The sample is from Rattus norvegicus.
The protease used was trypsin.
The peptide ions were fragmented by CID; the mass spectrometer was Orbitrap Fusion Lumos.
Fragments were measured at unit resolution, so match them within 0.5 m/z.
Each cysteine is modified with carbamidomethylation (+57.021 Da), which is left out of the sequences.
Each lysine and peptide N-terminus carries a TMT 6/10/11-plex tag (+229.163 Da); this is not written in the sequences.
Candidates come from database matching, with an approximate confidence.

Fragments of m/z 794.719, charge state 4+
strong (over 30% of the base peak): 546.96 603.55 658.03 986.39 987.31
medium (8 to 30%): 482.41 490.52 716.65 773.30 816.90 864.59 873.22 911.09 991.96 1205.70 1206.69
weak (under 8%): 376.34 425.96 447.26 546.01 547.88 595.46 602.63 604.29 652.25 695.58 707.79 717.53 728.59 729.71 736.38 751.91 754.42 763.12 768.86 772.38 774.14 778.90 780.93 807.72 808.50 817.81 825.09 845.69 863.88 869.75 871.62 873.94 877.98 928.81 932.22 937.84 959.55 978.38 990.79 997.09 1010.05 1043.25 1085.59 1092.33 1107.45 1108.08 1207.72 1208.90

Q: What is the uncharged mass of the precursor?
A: Neutral mass = 4 × (m/z − 1.00728) = 3174.847 Da.

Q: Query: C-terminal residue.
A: Residue: lysine (K).

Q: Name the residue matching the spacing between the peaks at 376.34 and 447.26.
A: The gap equals 70.92 and corresponds to alanine (A), which has a residue mass of 71.04.

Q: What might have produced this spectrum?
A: HLQQNIEIPEISLPIHPIITNVAK (confidence 99%)

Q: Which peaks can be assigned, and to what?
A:
m/z 986.39: y16^2
m/z 658.03: y16^3
m/z 603.55: b8^2
m/z 546.96: b7^2
m/z 716.65: y11^2 or b10^2
m/z 773.30: y12^2 or b11^2
m/z 1205.70: b8
m/z 1206.69: b8 13C
m/z 816.90: b12^2 or y13^2
m/z 873.22: y14^2 or b13^2
m/z 482.41: b6^2
m/z 736.38: b4
m/z 447.26: y2
m/z 376.34: y1

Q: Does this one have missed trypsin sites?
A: Count: 0.

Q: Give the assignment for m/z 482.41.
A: The ion at m/z 482.41 is b6^2, corresponding to the first 6 residues (HLQQNI), charge 2+.

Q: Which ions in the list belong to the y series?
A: y1, y2 and y16.

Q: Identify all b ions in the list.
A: b4, b6, b7 and b8.